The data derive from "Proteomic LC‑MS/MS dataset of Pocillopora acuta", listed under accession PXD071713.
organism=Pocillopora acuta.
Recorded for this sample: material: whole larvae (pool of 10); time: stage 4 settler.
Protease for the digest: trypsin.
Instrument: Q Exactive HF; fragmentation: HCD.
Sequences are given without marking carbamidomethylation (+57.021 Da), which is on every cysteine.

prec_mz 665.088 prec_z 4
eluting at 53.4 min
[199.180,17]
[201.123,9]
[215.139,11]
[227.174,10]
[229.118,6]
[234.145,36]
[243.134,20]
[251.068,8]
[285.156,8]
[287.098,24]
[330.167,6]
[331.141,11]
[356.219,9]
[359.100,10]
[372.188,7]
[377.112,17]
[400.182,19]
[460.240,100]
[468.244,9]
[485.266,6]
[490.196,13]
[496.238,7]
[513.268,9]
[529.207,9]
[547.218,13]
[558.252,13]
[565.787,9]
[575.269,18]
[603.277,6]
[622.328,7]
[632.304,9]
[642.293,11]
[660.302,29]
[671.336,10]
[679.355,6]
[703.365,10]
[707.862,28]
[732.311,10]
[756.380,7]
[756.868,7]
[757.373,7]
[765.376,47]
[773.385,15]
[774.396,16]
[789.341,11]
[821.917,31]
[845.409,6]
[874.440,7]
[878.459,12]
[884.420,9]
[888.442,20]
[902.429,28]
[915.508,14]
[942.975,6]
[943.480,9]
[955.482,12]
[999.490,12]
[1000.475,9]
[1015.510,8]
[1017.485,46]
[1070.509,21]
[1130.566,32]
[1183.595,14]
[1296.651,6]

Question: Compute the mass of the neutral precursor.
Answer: By the relation M = (m/z − 1.00728) × 4, M is 2656.323 Da.

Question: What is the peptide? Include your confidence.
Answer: GICSEILELLDGNLIENAKDPESK, probability 0.99

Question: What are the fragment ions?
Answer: 234.145 y2+, 460.240 y4+, 575.269 y5+, 703.365 y6+, 774.396 y7+, 888.442 y8+, 1017.485 y9+, 1130.566 y10+, 565.787 y10++, 622.328 y11++, 679.355 y12++, 707.862 y13++, 765.376 y14++, 821.917 y15++, 878.459 y16++, 942.975 y17++, 331.141 b3+, 547.218 b5+, 660.302 b6+, 773.385 b7+, 902.429 b8+, 1015.510 b9+, 757.373 y7-NH3+, 756.868 y14-NH3++, 529.207 b5-H2O+, 642.293 b6-H2O+, 884.420 b8-H2O+, 632.304 a6+, 199.180 int IL-CO, 201.123 int LD-CO, 215.139 int EI-CO, 227.174 int IL, 229.118 int LD, 243.134 int EI, 285.156 int GNL, 287.098 int DGN, 330.167 int SEI, 356.219 int EIL, 359.100 int CSE-H2O, 377.112 int CSE, 400.182 int LDGN, 490.196 int ICSE, 943.480 y17++ isotope